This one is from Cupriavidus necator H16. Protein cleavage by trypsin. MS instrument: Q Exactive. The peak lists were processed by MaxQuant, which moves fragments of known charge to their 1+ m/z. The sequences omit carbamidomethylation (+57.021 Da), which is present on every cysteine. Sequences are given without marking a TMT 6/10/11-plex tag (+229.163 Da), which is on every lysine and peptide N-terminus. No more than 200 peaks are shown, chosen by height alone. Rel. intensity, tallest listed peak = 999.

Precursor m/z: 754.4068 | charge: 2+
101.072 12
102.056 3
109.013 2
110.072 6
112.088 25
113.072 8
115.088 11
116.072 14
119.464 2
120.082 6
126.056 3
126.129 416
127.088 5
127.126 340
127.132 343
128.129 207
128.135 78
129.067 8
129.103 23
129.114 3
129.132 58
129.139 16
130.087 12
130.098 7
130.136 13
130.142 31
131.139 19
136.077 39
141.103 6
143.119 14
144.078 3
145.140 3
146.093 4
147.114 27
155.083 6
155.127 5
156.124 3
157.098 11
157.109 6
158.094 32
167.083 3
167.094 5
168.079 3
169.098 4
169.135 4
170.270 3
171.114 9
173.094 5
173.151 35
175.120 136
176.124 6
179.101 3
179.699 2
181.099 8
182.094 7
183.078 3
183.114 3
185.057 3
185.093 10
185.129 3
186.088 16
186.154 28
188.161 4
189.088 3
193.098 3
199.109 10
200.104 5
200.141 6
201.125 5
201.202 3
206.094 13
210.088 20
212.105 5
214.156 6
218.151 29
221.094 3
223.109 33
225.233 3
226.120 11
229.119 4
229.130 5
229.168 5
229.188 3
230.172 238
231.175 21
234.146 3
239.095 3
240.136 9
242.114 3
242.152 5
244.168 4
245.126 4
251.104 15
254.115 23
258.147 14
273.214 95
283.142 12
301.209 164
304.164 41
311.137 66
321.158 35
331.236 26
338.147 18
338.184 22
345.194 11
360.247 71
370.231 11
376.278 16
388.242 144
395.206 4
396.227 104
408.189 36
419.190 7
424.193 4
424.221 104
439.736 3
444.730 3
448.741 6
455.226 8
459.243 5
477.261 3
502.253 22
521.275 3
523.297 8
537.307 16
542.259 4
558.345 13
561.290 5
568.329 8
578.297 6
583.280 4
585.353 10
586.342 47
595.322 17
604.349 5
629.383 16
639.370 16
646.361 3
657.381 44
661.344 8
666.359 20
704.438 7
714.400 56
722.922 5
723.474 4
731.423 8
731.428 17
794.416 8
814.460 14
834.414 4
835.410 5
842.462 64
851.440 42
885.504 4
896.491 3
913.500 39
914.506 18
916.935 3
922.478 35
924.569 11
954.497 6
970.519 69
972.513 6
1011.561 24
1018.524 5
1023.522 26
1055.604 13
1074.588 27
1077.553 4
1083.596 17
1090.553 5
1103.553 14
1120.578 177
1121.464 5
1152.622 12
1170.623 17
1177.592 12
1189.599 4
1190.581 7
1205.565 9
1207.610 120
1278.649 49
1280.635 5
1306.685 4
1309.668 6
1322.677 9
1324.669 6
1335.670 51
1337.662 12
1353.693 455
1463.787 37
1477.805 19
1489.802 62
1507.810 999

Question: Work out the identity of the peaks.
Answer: 175.120 -> y1, 338.184 -> y2, 595.322 -> y5, 666.359 -> y6, 794.416 -> y7, 851.440 -> y8, 922.478 -> y9, 1023.522 -> y10, 1120.578 -> y11, 1207.610 -> y12, 301.209 -> b1, 388.242 -> b2, 586.342 -> b4, 657.381 -> b5, 714.400 -> b6, 842.462 -> b7, 913.500 -> b8, 970.519 -> b9, 1083.596 -> b10, 157.109 -> y1-H2O, 158.094 -> y1-NH3, 321.158 -> y2-NH3, 408.189 -> y3-NH3, 521.275 -> y4-NH3, 578.297 -> y5-NH3, 834.414 -> y8-NH3, 1103.553 -> y11-NH3, 1189.599 -> y12-H2O, 1190.581 -> y12-NH3, 370.231 -> b2-H2O, 568.329 -> b4-H2O, 639.370 -> b5-H2O, 1152.622 -> b11-H2O, 273.214 -> a1, 360.247 -> a2, 558.345 -> a4, 629.383 -> a5, 814.460 -> a7, 885.504 -> a8, 1055.604 -> a10, 1507.810 -> p, 240.136 -> int(GLS-H2O), 242.152 -> int(AGL), 258.147 -> int(GLS), 455.226 -> int(PTAGQ), 101.072 -> Imm-Q, 112.088 -> Imm-R-NH3, 129.114 -> Imm-R, 136.077 -> Imm-Y, 230.172 -> whole tag, 126.129 -> reporter, 127.126 -> reporter, 127.132 -> reporter, 128.129 -> reporter, 128.135 -> reporter, 129.132 -> reporter, 129.139 -> reporter, 130.136 -> reporter, 130.142 -> reporter, 131.139 -> reporter, 176.124 -> y1 M+1, 231.175 -> whole tag M+1, 914.506 -> b8 M+1

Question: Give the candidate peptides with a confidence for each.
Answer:
* ASPTAGQAGLSYR (high)